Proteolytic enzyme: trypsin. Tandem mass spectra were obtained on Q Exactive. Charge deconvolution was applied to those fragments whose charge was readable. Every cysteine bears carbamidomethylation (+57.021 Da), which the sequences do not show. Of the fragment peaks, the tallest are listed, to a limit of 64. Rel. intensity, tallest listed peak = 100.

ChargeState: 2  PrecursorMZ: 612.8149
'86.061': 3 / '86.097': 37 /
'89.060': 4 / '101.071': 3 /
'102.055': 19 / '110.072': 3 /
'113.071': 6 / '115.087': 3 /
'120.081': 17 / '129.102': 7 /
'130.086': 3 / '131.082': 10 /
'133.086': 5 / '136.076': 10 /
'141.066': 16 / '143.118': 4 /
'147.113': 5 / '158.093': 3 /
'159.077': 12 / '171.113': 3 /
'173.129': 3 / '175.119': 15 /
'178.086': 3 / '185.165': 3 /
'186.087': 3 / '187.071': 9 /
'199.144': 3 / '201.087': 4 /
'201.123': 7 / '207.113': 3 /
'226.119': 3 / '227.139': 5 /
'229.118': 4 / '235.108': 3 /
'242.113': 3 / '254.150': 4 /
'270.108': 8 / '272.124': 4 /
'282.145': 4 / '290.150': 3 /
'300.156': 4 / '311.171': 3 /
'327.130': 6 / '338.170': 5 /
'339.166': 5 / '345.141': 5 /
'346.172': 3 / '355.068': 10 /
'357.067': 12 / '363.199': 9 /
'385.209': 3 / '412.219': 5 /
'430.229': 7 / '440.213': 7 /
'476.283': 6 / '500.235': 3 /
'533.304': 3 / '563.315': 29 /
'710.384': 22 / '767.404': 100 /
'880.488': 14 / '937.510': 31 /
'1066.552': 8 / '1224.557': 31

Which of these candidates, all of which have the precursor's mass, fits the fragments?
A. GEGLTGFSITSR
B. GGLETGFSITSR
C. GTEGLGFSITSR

Result: C, GTEGLGFSITSR.

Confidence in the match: confident
Peak identities:
y1+ 175.12
y3+ 363.20
y4+ 476.28
y5+ 563.32
y6+ 710.38
y7+ 767.40
y8+ 880.49
y9+ 937.51
y10+ 1066.55
b2+ 159.08
b4+ 345.14
y1-NH3+ 158.09
y3-NH3+ 346.17
b2-H2O+ 141.07
b3-H2O+ 270.11
b4-H2O+ 327.13
b5-H2O+ 440.21
a2+ 131.08
internal GL-CO 143.12
internal GL 171.11
internal SI-CO 173.13
internal EG 187.07
internal SI 201.12
internal FS-CO 207.11
internal FS 235.11
internal EGL-H2O 282.15
internal EGL 300.16
L/I immonium 86.10
E immonium 102.06
F immonium 120.08